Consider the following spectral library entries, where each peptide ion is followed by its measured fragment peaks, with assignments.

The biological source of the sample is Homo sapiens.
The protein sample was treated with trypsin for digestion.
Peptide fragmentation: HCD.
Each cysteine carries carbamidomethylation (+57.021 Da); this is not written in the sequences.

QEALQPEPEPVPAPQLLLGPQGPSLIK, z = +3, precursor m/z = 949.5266
115.0870 4
130.0861 3 y(1)-NH3
147.1122 8 y(1)
169.0969 7 int PA
169.1336 6 int PV-CO
197.1283 4 int PV
198.1240 3 int QP-CO
226.1187 30 int QP
227.1019 10 int PE
324.1539 3 int PEP
329.1451 10 b(3)
339.2032 20 int LQP
394.2097 19 int PAPQ
397.2073 3
420.2532 4 y(8)++
423.2216 10 int PEPV
424.2187 10 b(4)-H2O
425.2022 8 b(4)-NH3
442.2291 9 b(4)
448.7644 4 y(9)++
452.2839 11 int PQLL
453.1958 8 int PEPE
479.2971 3
507.2938 20 int PAPQL
547.3224 11
552.2768 7 b(5)-H2O
553.2620 4 b(5)-NH3
565.3689 3 int PQLLL
570.2871 30 b(5)
591.3094 4 int PEPVPA
614.3892 12 y(6)
620.3737 10 int PAPQLL
649.3208 15 b(6)-H2O
650.3146 3 b(6)-NH3
730.9406 24 y(14)++
733.4541 3
763.3976 3
790.4708 3
796.3754 14 b(7)
814.9861 12 y(16)++
817.4055 4
839.4977 47 y(8)
862.9391 4
863.4346 8
896.5194 100 y(9)
898.5173 7
972.5444 3
1009.6036 32 y(10)
1022.4783 14 b(9)
1023.4468 3
1088.0884 3
1122.6902 14 y(11)
1123.6736 7
1139.1387 3 y(22)++
1218.6027 36 b(11)
1220.5753 4
1235.7668 3 y(12)
1386.6857 17 b(13)
1387.6714 9
1460.8688 4 y(14)
1517.7747 3
1628.9657 7 y(16)
1629.9370 7
1956.0549 3
Assignment confidence: confident, 99%

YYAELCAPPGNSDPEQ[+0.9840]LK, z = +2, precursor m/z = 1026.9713
129.1031 6 y(1)-H2O
133.0442 3 imm. C(cam)
136.0766 28 imm. Y
147.1139 11 y(1)
185.1663 6
197.1292 3
201.0885 11 int AE
201.1247 7
215.1409 8
227.1037 5 int PE
232.0764 6 int CA
235.1091 8 int YA
254.1514 6
260.1989 7 y(2)
274.1252 3 int LC
299.1410 32 a(2)
304.1306 6
314.1734 13 int AEL
327.1360 25 b(2)
341.1461 3
345.1600 6 int LCA
356.1473 7 int PEQ[+0.9840]
364.1528 18 int YAE
371.2307 5 y(3)-H2O
385.1547 7 int ELC-H2O
395.1411 11
398.1739 21 b(3)
403.1667 3 int ELC
432.2163 3
456.1944 3
467.1945 9
477.2382 11 int YAEL
482.1949 3
499.2230 6 a(4)
527.2171 16 b(4)
538.2350 10
550.2322 3
558.2084 3
568.2385 35 int PPGNSD
591.7884 16 y(11)++
595.2914 5
612.3051 7 a(5)
615.3385 49 y(5)
637.2714 3
639.2773 3
640.2995 8 b(5)
667.2739 6
708.3033 7
758.2876 7
794.3328 3
800.3238 6
817.3991 3 y(7)
871.3662 9 b(7)
923.3732 3
967.4352 3
988.4580 7 y(9)
1036.4493 5
1085.5128 16 y(10)
1164.5615 5 y(11)-H2O
1165.5530 11 y(11)-NH3
1182.5708 100 y(11)
1253.6088 19 y(12)
1413.6023 10
1414.6263 7
Assignment confidence: confident, 99%

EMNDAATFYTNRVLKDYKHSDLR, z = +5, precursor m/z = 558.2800
120.0824 25 imm. F
129.1040 12
136.0774 12 imm. Y
159.0785 6 int DA-CO
167.0835 58
175.1213 6 y(1)
185.0945 9
187.0740 6 int DA
202.0847 7 int ND-CO
214.1212 10
215.0877 12
221.1311 18
230.0799 16 int ND
233.0985 9 a(2)
243.0828 9 b(2)-H2O
283.1448 11
284.0909 6
288.2064 100 y(2)
301.1187 9 int NDA
301.1548 7
314.1684 14 y(5)++
357.1267 13 b(3)-H2O
360.1956 11
369.2186 4
396.2291 5
455.1292 8
459.7483 21 y(7)++
472.1550 20 b(4)-H2O
477.1818 14
490.2664 12 y(4)
514.5297 5
514.7790 5
517.2643 6 y(8)++
539.7930 7
540.0406 7
543.1906 6 b(5)-H2O
553.0502 4
571.0585 5
582.3259 16 y(14)+++
590.2668 24
624.0757 5
624.3213 4
627.3279 32 y(5)
636.6817 46 y(15)+++
641.3586 5
680.0322 7
685.7050 41 y(16)+++
703.3511 24
713.7208 6
719.3875 32 y(17)+++
729.3871 7
737.0616 7
743.0695 15 y(18)+++
766.7509 8 y(19)+++
810.9200 14
872.9902 4 y(14)++
884.4536 15
903.4708 9
918.4844 6 y(7)
934.9781 10
954.5215 6 y(15)++
970.4951 7
990.5496 9
1003.4964 4
Assignment confidence: confident, 99%

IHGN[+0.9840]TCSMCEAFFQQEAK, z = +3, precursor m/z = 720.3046
101.0712 40 imm. Q
102.0552 33 imm. E
104.0530 45 imm. M
110.0715 58 imm. H
120.0809 100 imm. F
129.1023 45 y(1)-H2O
130.0652 22
130.0864 13 y(1)-NH3
133.0430 57 imm. C(cam)
133.0602 20
136.0757 89
147.0917 12
147.1129 32 y(1)
158.0925 30
159.0916 42
173.1285 17
175.1190 29
183.1492 15
185.1646 32
186.0873 11
187.1076 13
199.0717 11
199.1801 10
200.1396 29 y(2)-H2O
201.1237 15 y(2)-NH3
210.0254 23
215.1392 21
218.1500 13 y(2)
226.1188 11
232.1404 39
240.0973 12
243.1325 16
251.1027 13
251.1495 15 b(2)
258.1086 14
272.1273 10
272.1713 15
290.0800 20
314.1460 12
333.1895 11
361.1162 10 int CEA
472.2532 11
475.2514 13 y(4)
524.2419 10 b(5)
586.2913 15
603.3091 16 y(5)
613.3104 11
620.2792 11 y(10)-H2O++
670.8257 11
703.3672 12
706.3397 19
750.3797 37 y(6)
753.3023 14 b(7)-H2O
771.3063 23 b(7)
811.4179 17
845.3677 11
854.3774 28
897.4436 34 y(7)
899.4451 13
902.3503 16 b(8)
968.4841 19 y(8)
970.4703 17
1097.5165 12 y(9)
1190.5422 21
Assignment confidence: confident, 99%

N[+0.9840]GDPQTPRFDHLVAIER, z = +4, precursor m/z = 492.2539
101.0717 20 imm. Q
102.0558 30 imm. E
110.0721 50 imm. H
115.0874 21
120.0816 54 imm. F
127.0510 50
129.1029 40
130.0871 25
131.0823 20
145.0616 66 a(2)
147.1135 42
155.0819 16
159.0769 21
173.0567 85 b(2)
173.0931 38
173.1293 41
175.1198 47 y(1)
185.1659 27
197.1298 12
198.0885 24
198.1248 12
201.0882 30
201.1243 37
213.1607 12
215.1402 16
226.1194 40
246.1822 28
288.0844 35 b(3)
290.6165 13
296.1971 14
373.2095 14
407.2484 16
417.2489 19 y(3)
421.7127 26
476.2477 18
481.2259 12
488.2849 93 y(4)
490.2410 56
527.8177 12
532.7869 19
546.7845 25
548.9637 16
554.3104 13
554.6389 19
554.9725 24
560.3073 64 y(14)+++
560.6426 73 y(14)+++ isotope
580.2234 21
587.3544 100 y(5)
592.3458 19
635.8538 17
676.8791 22 y(11)++
677.3806 27 y(11)++ isotope
700.4410 24 y(6)
705.8891 18
715.4024 15
727.4033 37 y(12)++
727.9024 44 y(12)++ isotope
782.9194 17 y(13)-NH3++
791.4330 25 y(13)++
791.9314 29 y(13)++ isotope
837.4996 20 y(7)
842.4241 18
862.4709 28
Assignment confidence: confident, 99%

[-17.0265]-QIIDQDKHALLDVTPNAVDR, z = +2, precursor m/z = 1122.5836
101.0714 12 imm. Q
110.0716 19 imm. H
120.0810 14
129.1025 20
134.9152 8
138.0551 12
147.1129 15
170.3962 8
175.1192 70 y(1)
204.0865 12
222.6555 48
222.6686 35
256.1301 8
303.3410 11
305.0178 11
359.1199 18 int DQD
414.0097 7
426.3000 8
448.2594 16
636.3188 14
671.3477 49 y(6)
676.2412 9
772.3951 32 y(7)
774.9287 42 y(14)++
857.9750 9
871.4621 68 y(8)
887.9552 14 y(16)-NH3++
896.4687 18 y(16)++
917.4888 8
943.4626 68 b(8)-H2O
953.9858 13 y(17)++
986.4896 45 y(9)
999.4890 9
1025.5022 30
1032.5123 17 b(9)
1056.6077 8
1078.6655 100
1086.6420 11
1099.5762 37 y(10)
1113.5831 39 p-H2O++
1145.5969 17 b(10)
1212.6564 47 y(11)
1234.0890 9
1258.6786 18 b(11)
1283.6969 58 y(12)
1373.7064 16 b(12)
1420.7577 72 y(13)
1439.8588 9
1524.6597 10
Assignment confidence: confident, 99%